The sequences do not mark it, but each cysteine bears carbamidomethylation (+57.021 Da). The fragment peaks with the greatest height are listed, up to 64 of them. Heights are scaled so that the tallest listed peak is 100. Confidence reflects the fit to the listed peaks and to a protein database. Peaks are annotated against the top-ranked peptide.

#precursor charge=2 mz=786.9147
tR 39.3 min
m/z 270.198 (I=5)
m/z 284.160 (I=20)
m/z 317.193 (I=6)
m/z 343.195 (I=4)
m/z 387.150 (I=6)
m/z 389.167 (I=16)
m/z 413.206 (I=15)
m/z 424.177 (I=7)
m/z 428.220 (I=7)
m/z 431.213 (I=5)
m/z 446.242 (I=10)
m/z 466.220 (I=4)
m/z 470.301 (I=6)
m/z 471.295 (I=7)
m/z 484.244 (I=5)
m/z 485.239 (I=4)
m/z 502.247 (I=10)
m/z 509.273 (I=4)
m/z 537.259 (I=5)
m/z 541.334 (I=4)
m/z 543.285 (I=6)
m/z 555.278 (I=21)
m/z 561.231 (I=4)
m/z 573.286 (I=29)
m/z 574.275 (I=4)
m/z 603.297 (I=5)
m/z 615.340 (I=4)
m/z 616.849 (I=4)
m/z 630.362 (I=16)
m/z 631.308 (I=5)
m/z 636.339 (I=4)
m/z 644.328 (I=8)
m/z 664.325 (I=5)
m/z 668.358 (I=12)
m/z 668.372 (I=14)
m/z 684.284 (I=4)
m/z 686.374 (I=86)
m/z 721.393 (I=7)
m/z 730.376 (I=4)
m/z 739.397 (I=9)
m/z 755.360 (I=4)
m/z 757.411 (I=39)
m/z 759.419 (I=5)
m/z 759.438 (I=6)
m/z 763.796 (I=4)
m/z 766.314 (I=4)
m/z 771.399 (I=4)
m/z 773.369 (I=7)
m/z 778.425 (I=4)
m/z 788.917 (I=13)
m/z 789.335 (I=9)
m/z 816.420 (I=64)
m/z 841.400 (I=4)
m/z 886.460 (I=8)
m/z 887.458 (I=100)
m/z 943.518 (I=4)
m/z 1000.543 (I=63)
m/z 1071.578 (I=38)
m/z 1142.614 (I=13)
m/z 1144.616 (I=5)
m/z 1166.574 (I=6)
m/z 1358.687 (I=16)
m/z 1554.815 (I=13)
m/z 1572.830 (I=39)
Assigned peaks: 317.193 is y3 +AAR; 446.242 is y4 +E; 630.362 is y6 +AL; 816.420 is y8 +EG; 887.458 is y9 +A; 1000.543 is y10 +L; 1071.578 is y11 +A; 1142.614 is y12 +A; 636.339 is y13++ +E; 1358.687 is y14 +S; 730.376 is y15++ +T; 431.213 is b4; 502.247 is b5 +A; 573.286 is b6 +A; 686.374 is b7 +L; 757.411 is b8 +A; 886.460 is b9 +E; 428.220 is y4-H2O; 284.160 is b3-H2O; 413.206 is b4-H2O; 484.244 is b5-H2O; 555.278 is b6-H2O; 668.358 is b7-H2O; 739.397 is b8-H2O; 1572.830 is p; 389.167 is TSEA internal
Leading candidate: LTSEAALAEGALEAAR
Estimated probability: 99%
Mods: none | Calculated mass: 1571.8155 Da | Intensity explained: 75% | Neutral mass: 1571.815 Da

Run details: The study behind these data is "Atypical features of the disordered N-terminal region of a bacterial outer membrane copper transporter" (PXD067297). Sample source (organism): Caulobacter vibrioides NA1000. Experimental condition: strain: NA1000; medium: PYE. The peptides result from digestion with trypsin. Analysis was carried out on timsTOF Pro.